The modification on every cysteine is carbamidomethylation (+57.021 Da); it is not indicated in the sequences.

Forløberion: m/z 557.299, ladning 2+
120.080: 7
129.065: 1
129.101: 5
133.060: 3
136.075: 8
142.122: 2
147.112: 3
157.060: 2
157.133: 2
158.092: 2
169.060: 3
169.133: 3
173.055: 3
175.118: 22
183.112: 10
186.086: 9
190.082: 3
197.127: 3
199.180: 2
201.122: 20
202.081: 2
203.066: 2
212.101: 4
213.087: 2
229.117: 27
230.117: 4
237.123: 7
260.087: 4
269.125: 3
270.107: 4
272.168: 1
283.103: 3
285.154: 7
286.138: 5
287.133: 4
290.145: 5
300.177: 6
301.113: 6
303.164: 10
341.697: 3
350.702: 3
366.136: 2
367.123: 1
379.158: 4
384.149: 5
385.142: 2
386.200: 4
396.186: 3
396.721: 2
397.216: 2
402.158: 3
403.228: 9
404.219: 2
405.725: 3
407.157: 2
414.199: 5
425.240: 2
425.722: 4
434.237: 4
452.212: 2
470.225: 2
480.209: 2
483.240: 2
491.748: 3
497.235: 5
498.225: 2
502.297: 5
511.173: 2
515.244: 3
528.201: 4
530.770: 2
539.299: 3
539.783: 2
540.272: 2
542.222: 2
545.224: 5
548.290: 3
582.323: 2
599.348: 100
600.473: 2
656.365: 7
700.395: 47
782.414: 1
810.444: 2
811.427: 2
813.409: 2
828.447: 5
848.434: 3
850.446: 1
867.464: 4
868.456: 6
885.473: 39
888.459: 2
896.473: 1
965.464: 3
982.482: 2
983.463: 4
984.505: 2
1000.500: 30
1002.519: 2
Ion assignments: y1 = 175.12, y2 = 290.15, y3 = 403.23, y4 = 502.30, y5 = 599.35, y5(2+) = 300.18, y6 = 700.40, y6(2+) = 350.70, y7 = 828.45, y8 = 885.47, y9 = 1000.50, b2 = 229.12, b3 = 286.14, b4 = 414.20, b5 = 515.24, y1-NH3 = 158.09, y3-NH3 = 386.20, y5-NH3 = 582.32, y6-H2O(2+) = 341.70, y7-H2O = 810.44, y7-NH3 = 811.43, y7-H2O(2+) = 405.73, y8-H2O = 867.46, y8-NH3 = 868.46, y8-H2O(2+) = 434.24, y9-H2O = 982.48, y9-H2O(2+) = 491.75, b4-H2O = 396.19, b5-H2O = 497.24, a2 = 201.12, precursor-H2O(2+) = 548.29, internal-PV-CO = 169.13, internal-DG = 173.06, internal-GQ = 186.09, internal-PV = 197.13, internal-GQT-H2O = 269.13, internal-GQT = 287.13, internal-DGQ = 301.11, internal-DGQT = 402.16, internal-PVLD = 425.24
Possible sequences:
#1 LDGQTPVLDR (very high, 99%)
Mods: none
Calculated monoisotopic mass: 1112.5826 Da
Explained intensity: 69%
Backbone bonds with an ion: 9 of 9

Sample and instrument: The specimen is from Caenorhabditis elegans. The sample: material: embryos; treatment: heat stress (26 °C); extract: GFP-Trap immunoprecipitation. The digestion used trypsin. Instrument: Orbitrap Exploris 480; fragmentation: HCD.